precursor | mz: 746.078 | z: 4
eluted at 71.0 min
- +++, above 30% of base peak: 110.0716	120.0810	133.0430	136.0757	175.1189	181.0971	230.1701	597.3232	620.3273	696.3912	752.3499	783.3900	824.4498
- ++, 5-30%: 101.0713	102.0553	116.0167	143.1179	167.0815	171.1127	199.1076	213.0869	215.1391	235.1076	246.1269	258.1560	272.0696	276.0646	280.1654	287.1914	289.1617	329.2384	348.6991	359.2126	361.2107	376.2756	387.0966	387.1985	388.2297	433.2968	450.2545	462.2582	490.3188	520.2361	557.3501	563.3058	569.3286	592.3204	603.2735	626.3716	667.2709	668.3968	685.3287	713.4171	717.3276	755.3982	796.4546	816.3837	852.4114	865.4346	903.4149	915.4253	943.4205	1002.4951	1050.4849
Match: (tmt)-MTTGYC(cam)IEC(cam)DFEENHLC(cam)GFVNR
P(correct): 99%
Next best: none close
Mods: a TMT 6/10/11-plex tag on the N-terminus, carbamidomethylation on C6, carbamidomethylation on C9 and carbamidomethylation on C17
Molecular formula: C123[13C]4H190N33[15N]O41S4
Calculated monoisotopic mass: 2980.2815 Da
Explained intensity: 46%
Backbone bonds with an ion: 13 of 21
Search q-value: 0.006
Source protein: MAM domain-containing protein 2 (MAMDC2, Q7Z304)
Position in protein: 162-183
Taxon: Homo sapiens
Precursor neutral mass: 2980.283 Da
Ions assigned:
ion	m/z
imm(Y)	136.0757
imm(F)	120.0810
b4	620.3273
imm(C(cam))	133.0430
whole tag	230.1701
imm(H)	110.0716
b5	783.3900
y1	175.1189
y6	752.3499
a5	755.3982
b6	943.4205
y5	592.3204
y7	865.4346
imm(E)	102.0553
b3	563.3058
b2	462.2582
y8	1002.4951
y2	289.1617
b1	361.2107
a6	915.4253
y3	388.2297

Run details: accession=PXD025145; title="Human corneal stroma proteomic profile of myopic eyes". Source organism: Homo sapiens. The sample: run type: fraction series; material: corneal stroma tissue (surgical lenticule); clinical group: myopia; tmt channels: low myopia (3 pools) and high myopia (3 pools); fraction: fraction 8. Cleaved with trypsin. Precursors were fragmented using HCD; instrument: Q Exactive.